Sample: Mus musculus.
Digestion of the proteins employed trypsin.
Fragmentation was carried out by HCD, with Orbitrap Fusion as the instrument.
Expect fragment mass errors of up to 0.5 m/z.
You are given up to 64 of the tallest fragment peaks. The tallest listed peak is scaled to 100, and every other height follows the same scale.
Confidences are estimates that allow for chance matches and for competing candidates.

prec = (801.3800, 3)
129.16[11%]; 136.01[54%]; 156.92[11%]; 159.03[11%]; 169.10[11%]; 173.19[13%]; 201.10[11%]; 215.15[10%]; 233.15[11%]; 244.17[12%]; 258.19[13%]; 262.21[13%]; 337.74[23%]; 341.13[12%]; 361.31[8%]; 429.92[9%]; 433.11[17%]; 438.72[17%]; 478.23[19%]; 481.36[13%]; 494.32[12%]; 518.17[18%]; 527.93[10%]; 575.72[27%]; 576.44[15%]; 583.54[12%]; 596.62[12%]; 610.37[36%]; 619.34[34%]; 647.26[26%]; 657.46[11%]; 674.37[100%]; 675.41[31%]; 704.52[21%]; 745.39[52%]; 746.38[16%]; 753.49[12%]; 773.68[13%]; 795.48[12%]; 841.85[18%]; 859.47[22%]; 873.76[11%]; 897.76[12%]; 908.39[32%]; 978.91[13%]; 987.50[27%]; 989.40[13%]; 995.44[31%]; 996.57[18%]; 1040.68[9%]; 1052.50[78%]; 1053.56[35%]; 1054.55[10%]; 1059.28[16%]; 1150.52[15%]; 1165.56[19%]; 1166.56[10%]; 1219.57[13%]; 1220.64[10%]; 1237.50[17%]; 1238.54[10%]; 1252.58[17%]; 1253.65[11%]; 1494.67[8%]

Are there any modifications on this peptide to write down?
Yes; oxidation on M4.

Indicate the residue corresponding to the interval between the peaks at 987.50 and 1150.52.
Between the peaks lies a gap of 163.02, matching tyrosine (Y), for which the residue mass is 163.06.

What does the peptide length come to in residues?
The peptide is 21 residues long.

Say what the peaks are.
262.21 is y2, 478.23 is y4, 674.37 is y6, 337.74 is y6^2, 745.39 is y7, 908.39 is y8, 995.44 is y9, 1052.50 is y10, 1165.56 is y11, 583.54 is y11^2, 1252.58 is y12, 258.19 is b2, 647.26 is b5, 859.47 is b7, 987.50 is b8, 494.32 is b8^2, 1150.52 is b9, 575.72 is b9^2, 1237.50 is b10, 619.34 is b10^2, 704.52 is b12^2, 1494.67 is b13, 244.17 is y2-H2O, 610.37 is b10-H2O^2, 129.16 is a1, 795.48 is prec-H2O^3, 136.01 is imm(Y), 675.41 is y6 M+1, 746.38 is y7 M+1, 996.57 is y9 M+1, 1053.56 is y10 M+1, 1166.56 is y11 M+1, 1238.54 is b10 M+1, 1253.65 is y12 M+1

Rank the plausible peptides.
1. RTLM[Oxidation]EPDQYSLGSYAPVSESR	99%

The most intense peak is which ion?
The peak at m/z 674.37 comes from y6, that is, the last 6 residues (PVSESR), charge 1+.